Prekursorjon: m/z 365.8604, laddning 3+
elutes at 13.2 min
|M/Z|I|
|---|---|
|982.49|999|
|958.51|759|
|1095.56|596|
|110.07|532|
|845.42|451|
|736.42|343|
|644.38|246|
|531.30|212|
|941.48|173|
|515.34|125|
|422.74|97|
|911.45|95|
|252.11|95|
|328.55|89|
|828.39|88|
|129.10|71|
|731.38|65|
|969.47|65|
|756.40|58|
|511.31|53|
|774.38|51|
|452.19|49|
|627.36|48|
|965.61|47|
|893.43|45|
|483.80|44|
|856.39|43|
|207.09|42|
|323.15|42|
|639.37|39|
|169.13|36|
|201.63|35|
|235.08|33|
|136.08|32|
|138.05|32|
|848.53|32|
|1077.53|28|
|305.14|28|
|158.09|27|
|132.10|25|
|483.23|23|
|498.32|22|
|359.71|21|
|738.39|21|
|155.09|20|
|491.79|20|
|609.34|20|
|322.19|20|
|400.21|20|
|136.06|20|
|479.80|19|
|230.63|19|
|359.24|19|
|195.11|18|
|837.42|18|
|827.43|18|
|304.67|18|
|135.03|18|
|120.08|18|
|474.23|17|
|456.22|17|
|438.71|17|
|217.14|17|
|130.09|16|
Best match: HNAEERRAL (very strong, 99%)
Elemental formula: C44H74N18O15 | Calculated monoisotopic mass: 1094.5581 Da | Cleavages seen: 8 of 8 | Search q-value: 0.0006 | Species: Homo sapiens | Precursor neutral mass: 1094.559 Da | Order not fixed by the main ion series: none
Peak annotations:
110.07 → Imm-H
132.10 → y1
235.08 → b2-NH3
252.11 → b2
305.14 → b3-H2O
323.15 → b3
359.24 → y3
422.74 → y7++
438.71 → b7-NH3++
452.19 → b4
474.23 → b8-NH3++
498.32 → y4-NH3
515.34 → y4
627.36 → y5-NH3
644.38 → y5
756.40 → y6-NH3
827.43 → y7-NH3
893.43 → b7
941.48 → y8-NH3
958.51 → y8
1095.56 → prec

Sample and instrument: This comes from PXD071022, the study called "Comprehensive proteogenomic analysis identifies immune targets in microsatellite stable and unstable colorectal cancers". The sample is from Homo sapiens. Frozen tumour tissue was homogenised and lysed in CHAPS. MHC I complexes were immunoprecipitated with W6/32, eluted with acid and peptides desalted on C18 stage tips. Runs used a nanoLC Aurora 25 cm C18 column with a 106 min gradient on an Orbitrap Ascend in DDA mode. Sample conditions: material: primary tumor tissue (colon); clinical group: colorectal adenocarcinoma; extract: HLA class I peptides (W6/32 immunoprecipitation). The peptides under study were measured in the absence of a protease digestion step. These spectra were measured on Orbitrap Ascend.